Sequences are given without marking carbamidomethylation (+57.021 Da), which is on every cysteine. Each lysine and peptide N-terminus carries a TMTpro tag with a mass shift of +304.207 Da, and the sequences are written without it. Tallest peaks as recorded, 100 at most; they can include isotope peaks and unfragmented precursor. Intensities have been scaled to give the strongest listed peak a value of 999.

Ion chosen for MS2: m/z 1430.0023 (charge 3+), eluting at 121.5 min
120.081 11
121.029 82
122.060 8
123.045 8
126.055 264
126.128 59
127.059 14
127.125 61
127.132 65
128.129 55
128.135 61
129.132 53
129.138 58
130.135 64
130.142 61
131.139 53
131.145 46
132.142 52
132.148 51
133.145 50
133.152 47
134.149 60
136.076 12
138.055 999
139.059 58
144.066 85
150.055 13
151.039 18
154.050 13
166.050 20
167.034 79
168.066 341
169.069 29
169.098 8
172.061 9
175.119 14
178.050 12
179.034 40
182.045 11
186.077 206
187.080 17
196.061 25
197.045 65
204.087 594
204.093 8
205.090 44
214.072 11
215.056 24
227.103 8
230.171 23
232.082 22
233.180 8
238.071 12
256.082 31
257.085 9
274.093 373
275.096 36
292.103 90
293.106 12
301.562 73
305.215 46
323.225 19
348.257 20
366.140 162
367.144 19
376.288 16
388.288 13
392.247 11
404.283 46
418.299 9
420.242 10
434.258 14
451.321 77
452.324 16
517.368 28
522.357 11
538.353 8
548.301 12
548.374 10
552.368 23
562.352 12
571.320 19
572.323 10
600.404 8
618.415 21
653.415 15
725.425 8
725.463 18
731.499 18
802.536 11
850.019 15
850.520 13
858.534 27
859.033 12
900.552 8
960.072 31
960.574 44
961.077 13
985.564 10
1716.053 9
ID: VLTLAN[+2569.9046]FTTK selected as M+2 (confidence 90%)
PTMs: an N-glycan of composition HexNAc5Hex6NeuAc2 on N6
Chemical formula: C165[13C]14H295N21[15N]4O92
Theoretical neutral mass: 4284.9525 Da
Explained intensity: 78%
Bond coverage: 8 of 9
From protein: Thy-1 membrane glycoprotein (Thy1, P01831)
Location: 89-98
Protein's organism: Mus musculus
Annotated peaks: Imm-F (120.08), tag reporter (126.13), tag reporter (127.13), tag reporter (127.13), tag reporter (128.13), tag reporter (128.14), tag reporter (129.13), tag reporter (129.14), tag reporter (130.14), tag reporter (130.14), tag reporter (131.14), tag reporter (131.15), tag reporter (132.14), tag reporter (132.15), tag reporter (133.15), tag reporter (133.15), tag reporter (134.15), HexNAc fragment (138.06), HexNAc fragment 13C (139.06), HexNAc fragment (144.07), HexNAc-2H2O (168.07), HexNAc-2H2O 13C (169.07), HexNAc-H2O (186.08), HexNAc-H2O 13C (187.08), HexNAc (204.09), HexNAc 13C (205.09), NeuAc-H2O (274.09), NeuAc-H2O 13C (275.10), NeuAc (292.10), NeuAc 13C (293.11), intact tag (305.22), HexHexNAc (366.14), HexHexNAc 13C (367.14), a1 (376.29), b1 (404.28), y1 (451.32), y1 13C (452.32), b2 (517.37), y2 (552.37), b3 (618.42), y3 (653.42), b4 (731.50), b5 (802.54), Y0 2+ (858.53), Y0 2+ 13C (859.03), Y1 2+ (960.07), Y1 2+ 13C (960.57), Y1 2+ 13C2 (961.08)

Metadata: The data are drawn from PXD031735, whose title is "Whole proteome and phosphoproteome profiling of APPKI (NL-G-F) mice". Species: Mus musculus. The sample: material: brain. The peptides come from proteins digested with trypsin. Measured on Q Exactive HF (HCD).